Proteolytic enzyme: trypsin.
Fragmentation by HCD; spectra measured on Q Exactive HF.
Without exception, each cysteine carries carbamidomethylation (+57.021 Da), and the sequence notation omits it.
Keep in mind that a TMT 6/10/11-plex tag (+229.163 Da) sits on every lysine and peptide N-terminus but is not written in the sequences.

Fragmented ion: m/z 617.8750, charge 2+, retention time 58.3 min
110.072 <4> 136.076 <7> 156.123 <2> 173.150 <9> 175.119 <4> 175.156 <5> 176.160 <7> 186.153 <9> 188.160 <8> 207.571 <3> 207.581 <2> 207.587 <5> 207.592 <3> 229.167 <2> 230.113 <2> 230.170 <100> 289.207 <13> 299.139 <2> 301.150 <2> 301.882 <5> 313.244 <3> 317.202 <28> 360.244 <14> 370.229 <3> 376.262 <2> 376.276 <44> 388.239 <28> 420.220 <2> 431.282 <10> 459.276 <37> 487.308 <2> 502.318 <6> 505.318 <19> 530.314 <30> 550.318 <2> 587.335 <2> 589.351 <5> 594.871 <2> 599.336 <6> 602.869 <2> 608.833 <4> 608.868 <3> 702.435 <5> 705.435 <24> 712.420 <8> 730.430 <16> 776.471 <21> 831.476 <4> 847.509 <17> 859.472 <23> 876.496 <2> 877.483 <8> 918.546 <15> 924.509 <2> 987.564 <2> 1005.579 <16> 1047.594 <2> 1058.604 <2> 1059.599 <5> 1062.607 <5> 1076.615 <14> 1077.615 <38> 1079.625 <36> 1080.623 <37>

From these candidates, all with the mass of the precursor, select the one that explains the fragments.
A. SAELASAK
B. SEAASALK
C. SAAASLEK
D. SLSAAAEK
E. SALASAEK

Option: C; peptide: SAAASLEK. In terms of matched b and y ions, the counts are 6 for A, 4 for B, 12 for C, 6 for D and 8 for E.

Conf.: 0.99
Labelled peaks:
m/z 230.113: int(AAS)
m/z 230.170: intact tag
m/z 289.207: a1
m/z 301.150: int(AAAS)
m/z 317.202: b1
m/z 360.244: a2
m/z 370.229: b2-H2O
m/z 376.276: y1
m/z 388.239: b2
m/z 431.282: a3
m/z 459.276: b3
m/z 487.308: y2-H2O
m/z 502.318: a4
m/z 505.318: y2
m/z 530.314: b4
m/z 599.336: b5-H2O
m/z 608.868: prec-H2O²⁺
m/z 702.435: a6
m/z 705.435: y4
m/z 712.420: b6-H2O
m/z 730.430: b6
m/z 776.471: y5
m/z 831.476: a7
m/z 847.509: y6
m/z 859.472: b7
m/z 918.546: y7